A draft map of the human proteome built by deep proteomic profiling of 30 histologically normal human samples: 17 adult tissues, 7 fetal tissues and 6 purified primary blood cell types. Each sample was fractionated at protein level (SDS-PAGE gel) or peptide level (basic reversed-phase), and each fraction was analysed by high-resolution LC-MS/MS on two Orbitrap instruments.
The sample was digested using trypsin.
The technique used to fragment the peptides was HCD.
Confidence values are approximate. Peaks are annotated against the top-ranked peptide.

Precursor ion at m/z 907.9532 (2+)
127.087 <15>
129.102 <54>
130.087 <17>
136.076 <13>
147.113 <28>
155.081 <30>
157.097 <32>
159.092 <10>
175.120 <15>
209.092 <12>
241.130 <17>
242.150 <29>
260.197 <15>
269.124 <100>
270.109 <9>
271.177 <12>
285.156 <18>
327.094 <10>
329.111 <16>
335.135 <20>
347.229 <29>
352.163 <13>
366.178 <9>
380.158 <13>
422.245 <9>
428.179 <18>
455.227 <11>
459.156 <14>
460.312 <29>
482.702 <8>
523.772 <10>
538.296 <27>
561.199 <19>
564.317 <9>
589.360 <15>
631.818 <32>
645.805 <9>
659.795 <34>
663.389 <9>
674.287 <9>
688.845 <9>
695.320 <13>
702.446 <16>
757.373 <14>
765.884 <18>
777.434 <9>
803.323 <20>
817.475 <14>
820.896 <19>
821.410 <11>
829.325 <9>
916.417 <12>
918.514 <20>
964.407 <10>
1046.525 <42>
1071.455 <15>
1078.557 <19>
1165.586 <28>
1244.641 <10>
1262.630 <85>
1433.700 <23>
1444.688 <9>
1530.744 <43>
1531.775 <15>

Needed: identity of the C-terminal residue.
Lysine (K)

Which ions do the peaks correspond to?
147.113,y1 +K
260.197,y2 +L
347.229,y3 +S
460.312,y4 +L
589.360,y5 +E
702.446,y6 +L
817.475,y7 +D
918.514,y8 +T
1078.557,y9 +C[Carbamidomethyl]
1165.586,y10 +S
1262.630,y11 +P
631.818,y11++
688.845,y12++ +N
1433.700,y13 +G
1530.744,y14 +P
765.884,y14++
157.097,b1 +[Carbamyl]-I
285.156,b2 +Q
130.087,y1-NH3
1244.641,y11-H2O
757.373,y14-NH3++
820.896,y15-H2O++
129.102,a1
127.087,internal PG-CO
155.081,internal PG
269.124,internal PGN
366.178,internal PGNP
561.199,internal PSC[Carbamidomethyl]TD
674.287,internal PSC[Carbamidomethyl]TDL

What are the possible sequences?
1. [Carbamyl]-IQPGNPSC[Carbamidomethyl]TDLELSLK, 99%